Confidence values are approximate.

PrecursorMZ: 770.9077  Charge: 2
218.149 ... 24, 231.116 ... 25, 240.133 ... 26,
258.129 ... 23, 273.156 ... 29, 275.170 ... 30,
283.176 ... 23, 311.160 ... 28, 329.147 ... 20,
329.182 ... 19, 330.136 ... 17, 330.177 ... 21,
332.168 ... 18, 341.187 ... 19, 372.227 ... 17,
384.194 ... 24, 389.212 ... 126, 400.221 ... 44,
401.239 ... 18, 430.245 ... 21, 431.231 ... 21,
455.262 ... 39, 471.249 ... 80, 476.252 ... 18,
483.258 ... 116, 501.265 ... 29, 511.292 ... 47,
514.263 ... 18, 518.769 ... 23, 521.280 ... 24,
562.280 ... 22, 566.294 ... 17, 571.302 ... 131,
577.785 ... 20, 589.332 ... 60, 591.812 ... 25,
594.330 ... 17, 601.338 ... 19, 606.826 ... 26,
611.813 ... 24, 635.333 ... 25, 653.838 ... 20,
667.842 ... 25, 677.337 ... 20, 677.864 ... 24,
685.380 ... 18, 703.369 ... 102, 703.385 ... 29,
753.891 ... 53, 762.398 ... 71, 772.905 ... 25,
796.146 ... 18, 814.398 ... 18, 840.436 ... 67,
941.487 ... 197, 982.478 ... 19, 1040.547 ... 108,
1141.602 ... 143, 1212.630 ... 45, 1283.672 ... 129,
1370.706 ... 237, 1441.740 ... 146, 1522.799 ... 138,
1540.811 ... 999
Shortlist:
1) VASAATVTHNTVNGAK [very high]
Elemental formula: C64H109N21O23
Mass error: +0.2 ppm
Matched intensity: 74%
Bond coverage: 13 of 15
Protein: Peptidase, M23/M37 family (BruAb1_0900, Q57DL9)
Location: 125-140
Neutral mass: 1539.801 Da
Order taken from the database: T11-V12, A15-K16
Annotation: 218.149: y2 | 240.133: b3-18 | 275.170: y3 | 329.182: b4 | 372.227: a5 | 389.212: y4 | 400.221: b5 | 471.249: y9^2 | 483.258: b6-18 | 501.265: b6 | 571.302: y11^2 | 589.332: y6 | 606.826: y12^2 | 677.337: y14-17^2 | 703.369: y7 | 762.398: parent-17^2 | 840.436: y8 | 941.487: y9 | 1040.547: y10 | 1141.602: y11 | 1212.630: y12 | 1283.672: y13 | 1370.706: y14 | 1441.740: y15 | 1540.811: parent

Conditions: In terms of species, the sample is from Brucella abortus. Digestion: trypsin. The mass spectrometer used for acquisition was timsTOF Pro.